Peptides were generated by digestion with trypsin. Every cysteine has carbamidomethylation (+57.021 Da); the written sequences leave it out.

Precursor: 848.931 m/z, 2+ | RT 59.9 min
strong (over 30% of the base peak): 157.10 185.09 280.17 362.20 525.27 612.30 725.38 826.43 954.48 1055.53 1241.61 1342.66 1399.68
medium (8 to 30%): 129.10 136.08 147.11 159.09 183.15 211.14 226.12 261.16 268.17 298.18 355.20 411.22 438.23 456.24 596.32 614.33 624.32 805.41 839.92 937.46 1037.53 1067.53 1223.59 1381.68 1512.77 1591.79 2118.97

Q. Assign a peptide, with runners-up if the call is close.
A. SPLGTWTQTLSYTNK 0.99

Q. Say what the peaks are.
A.
y1+	147.11
y2+	261.16
y3+	362.20
y4+	525.27
y5+	612.30
y6+	725.38
y7+	826.43
y8+	954.48
y9+	1055.53
y10+	1241.61
y11+	1342.66
y12+	1399.68
y13+	1512.77
y14++	805.41
b2+	185.09
b3+	298.18
b4+	355.20
b5+	456.24
y1-H2O+	129.10
y8-NH3+	937.46
y9-H2O+	1037.53
y12-H2O+	1381.68
y14-H2O+	1591.79
b3-H2O+	280.17
b5-H2O+	438.23
b6-H2O+	624.32
a2+	157.10
p-H2O++	839.92
internal PL-CO	183.15
internal PL	211.14
internal PLG	268.17
imm(Y)	136.08
imm(W)	159.09

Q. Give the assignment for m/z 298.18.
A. That's b3+ at m/z 298.18, in other words the first 3 residues (SPL), charge 1+.